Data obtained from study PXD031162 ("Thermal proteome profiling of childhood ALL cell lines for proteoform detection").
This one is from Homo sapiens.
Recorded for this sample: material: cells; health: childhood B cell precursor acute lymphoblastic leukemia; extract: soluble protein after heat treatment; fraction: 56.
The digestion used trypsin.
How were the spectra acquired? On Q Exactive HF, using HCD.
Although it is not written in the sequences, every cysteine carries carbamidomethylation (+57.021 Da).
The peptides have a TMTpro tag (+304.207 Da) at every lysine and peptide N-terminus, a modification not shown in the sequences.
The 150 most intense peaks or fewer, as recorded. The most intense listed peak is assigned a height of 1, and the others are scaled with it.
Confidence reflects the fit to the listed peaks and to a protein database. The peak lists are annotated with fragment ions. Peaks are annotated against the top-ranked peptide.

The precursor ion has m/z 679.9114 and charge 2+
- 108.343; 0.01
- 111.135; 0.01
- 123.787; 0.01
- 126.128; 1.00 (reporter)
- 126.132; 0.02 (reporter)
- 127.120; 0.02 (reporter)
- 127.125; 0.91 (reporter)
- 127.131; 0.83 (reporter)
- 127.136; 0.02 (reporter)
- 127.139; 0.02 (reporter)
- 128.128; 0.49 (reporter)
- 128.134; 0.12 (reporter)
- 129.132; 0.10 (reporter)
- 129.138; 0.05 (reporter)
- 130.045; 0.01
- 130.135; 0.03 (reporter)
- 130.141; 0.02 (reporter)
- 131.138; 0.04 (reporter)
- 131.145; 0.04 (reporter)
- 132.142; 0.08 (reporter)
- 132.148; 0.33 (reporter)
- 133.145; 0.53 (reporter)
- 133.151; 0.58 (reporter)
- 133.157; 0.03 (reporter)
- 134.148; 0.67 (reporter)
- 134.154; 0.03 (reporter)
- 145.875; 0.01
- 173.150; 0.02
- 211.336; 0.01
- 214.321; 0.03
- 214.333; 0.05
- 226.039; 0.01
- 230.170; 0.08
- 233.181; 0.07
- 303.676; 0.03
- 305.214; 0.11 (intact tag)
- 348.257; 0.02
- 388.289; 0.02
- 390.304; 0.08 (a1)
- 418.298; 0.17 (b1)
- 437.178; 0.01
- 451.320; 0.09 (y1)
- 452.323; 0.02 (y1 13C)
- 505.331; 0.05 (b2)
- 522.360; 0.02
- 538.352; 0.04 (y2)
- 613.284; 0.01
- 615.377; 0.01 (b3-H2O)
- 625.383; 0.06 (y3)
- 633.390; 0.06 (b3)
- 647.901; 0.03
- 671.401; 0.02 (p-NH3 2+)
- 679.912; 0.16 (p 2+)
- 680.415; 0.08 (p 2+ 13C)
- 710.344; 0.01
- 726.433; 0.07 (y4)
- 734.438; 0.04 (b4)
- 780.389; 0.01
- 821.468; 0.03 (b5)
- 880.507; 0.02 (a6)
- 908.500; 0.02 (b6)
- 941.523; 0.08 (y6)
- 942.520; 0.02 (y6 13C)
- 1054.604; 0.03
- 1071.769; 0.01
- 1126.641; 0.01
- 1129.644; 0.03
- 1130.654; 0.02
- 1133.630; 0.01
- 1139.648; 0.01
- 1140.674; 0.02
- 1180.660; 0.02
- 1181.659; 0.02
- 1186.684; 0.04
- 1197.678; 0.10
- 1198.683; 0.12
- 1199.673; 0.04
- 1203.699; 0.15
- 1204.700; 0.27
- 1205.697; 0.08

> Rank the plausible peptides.
LSQTSSK
Confidence: secure, 98%

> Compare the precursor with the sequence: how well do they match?
The mass error is +1.5 ppm, as the calculated m/z is 679.9104.

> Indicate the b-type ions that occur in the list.
b1, b2, b3, b4, b5 and b6.